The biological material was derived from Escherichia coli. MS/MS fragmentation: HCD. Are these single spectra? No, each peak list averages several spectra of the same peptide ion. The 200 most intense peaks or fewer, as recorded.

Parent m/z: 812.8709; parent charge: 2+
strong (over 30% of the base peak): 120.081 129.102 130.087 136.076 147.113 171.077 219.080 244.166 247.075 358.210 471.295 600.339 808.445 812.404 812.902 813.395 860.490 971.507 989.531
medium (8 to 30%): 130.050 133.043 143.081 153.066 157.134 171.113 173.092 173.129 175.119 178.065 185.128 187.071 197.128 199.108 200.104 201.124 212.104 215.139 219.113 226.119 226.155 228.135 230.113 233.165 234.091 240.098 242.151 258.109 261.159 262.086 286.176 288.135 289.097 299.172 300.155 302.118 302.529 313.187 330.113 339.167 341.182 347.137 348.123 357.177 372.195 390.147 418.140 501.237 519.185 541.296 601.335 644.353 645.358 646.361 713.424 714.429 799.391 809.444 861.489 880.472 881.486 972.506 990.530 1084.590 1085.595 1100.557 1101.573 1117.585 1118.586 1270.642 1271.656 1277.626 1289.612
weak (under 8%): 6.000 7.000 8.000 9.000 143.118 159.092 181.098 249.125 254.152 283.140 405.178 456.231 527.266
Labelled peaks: 147.113 y1, 244.166 y2, 358.210 y3, 471.295 y4, 600.339 y5, 713.424 y6, 860.490 y7, 989.531 y8, 1117.585 y9, 1277.626 y10, 247.075 b2, 348.123 b3, 129.102 y1-H2O, 130.087 y1-NH3, 226.155 y2-H2O, 341.182 y3-NH3, 1100.557 y9-NH3, 330.113 b3-H2O, 219.080 a2, 212.104 int NP, 228.135 int LN, 230.113 int QE-CO, 233.165 int FI-CO, 234.091 int TC(+57.02)-CO, 240.098 int QE-H2O, 258.109 int QE, 261.159 int FI, 262.086 int TC(+57.02), 289.097 int C(+57.02)Q, 357.177 int D(+14.02)LN, 390.147 int TC(+57.02)Q, 405.178 int QEF, 418.140 int C(+57.02)QE, 519.185 int TC(+57.02)QE, 120.081 F immonium, 133.043 C(cam) immonium, 601.335 y5 iso1, 714.429 y6 iso1, 861.489 y7 iso1, 990.530 y8 iso1, 1101.573 y9-NH3 iso1, 1118.586 y9 iso1
Candidate peptides:
1. DMTC(+57.02)QEFID(+14.02)LNPK	0.99
Calculated mass: 1623.7273 Da | Explained intensity: 50% | Backbone bonds with an ion: 11 of 12